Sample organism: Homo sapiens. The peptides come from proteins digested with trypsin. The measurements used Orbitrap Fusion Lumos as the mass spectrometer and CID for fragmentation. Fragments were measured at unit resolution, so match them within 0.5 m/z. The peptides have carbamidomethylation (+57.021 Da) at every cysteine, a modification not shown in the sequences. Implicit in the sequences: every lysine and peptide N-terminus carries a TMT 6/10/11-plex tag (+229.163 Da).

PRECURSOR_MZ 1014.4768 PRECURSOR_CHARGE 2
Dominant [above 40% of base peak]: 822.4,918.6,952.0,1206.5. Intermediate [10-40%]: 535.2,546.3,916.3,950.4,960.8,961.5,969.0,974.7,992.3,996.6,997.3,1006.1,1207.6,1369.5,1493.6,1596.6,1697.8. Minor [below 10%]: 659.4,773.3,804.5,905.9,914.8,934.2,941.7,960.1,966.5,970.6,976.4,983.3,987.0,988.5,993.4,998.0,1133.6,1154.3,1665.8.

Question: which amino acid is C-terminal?
Arginine, R.

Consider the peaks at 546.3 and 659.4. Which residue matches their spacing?
Difference 113.1, in line with leucine or isoleucine (L/I) (residue mass 113.1).

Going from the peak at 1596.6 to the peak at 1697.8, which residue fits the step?
Delta = 101.2; match: threonine (T) (residue mass 101.0).

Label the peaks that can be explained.
y8 at 822.4, b9 at 1206.5, b9 iso1 at 1207.6, b3 at 546.3, y13 at 1369.5, y15 at 1596.6, b12 at 1493.6, y5 at 535.2, y16 at 1697.8, y10-H2O at 976.4, b14 at 1665.8, b5 at 773.3, b4 at 659.4, y8-H2O at 804.5, y11 at 1154.3

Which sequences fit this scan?
* TTNLNTCGDSAETASTR (99%)